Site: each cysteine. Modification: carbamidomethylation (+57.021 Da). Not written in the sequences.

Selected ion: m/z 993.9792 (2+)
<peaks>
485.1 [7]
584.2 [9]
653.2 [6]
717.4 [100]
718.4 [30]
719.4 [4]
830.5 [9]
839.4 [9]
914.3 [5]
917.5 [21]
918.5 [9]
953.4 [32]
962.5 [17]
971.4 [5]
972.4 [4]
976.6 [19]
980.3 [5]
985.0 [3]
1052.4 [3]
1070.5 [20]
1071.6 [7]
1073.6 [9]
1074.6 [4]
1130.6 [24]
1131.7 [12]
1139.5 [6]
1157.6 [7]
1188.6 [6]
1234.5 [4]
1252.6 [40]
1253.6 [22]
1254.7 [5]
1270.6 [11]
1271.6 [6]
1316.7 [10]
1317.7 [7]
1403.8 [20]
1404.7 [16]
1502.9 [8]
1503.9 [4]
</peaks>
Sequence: [Formyl]-HTAM[Oxidation]VSWGGVSIPNSPFR - 0.65 / HT[Formyl]AM[Oxidation]VSWGGVSIPNSPFR - 0.15
The site of the modification is ambiguous.
Measured neutral mass: 1985.944 Da
Identified fragments for the leading candidate:
ion	m/z
b4	485.1
b5	584.2
b6-H2O	653.2
y6	717.4
y6 M+1	718.4
y7	830.5
b7-H2O	839.4
b8	914.3
y8	917.5
y8 M+1	918.5
b9-H2O	953.4
b9	971.4
b9 M+1	972.4
p-H2O(2+)	985.0
b10-H2O	1052.4
b10	1070.5
b10 M+1	1071.6
y10	1073.6
y10 M+1	1074.6
y11	1130.6
y11 M+1	1131.7
b11-H2O	1139.5
b11	1157.6
b12-H2O	1252.6
b12-H2O M+1	1253.6
b12	1270.6
b12 M+1	1271.6
y12	1316.7
y12 M+1	1317.7
y13	1403.8
y13 M+1	1404.7
y14	1502.9
y14 M+1	1503.9

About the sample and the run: This sample is of Homo sapiens origin. Recorded for this sample: material: cells; genotype: Flag-p62 K264Q (acetylation-mimic) expression; treatment: pull-down bait Flag-p62-K264Q; extract: Flag-M2 affinity purification. Proteolysis was carried out with trypsin. The spectra come from LTQ Orbitrap Elite, and fragmentation was by CID. Low-resolution MS/MS; allow 0.5 m/z on fragment masses.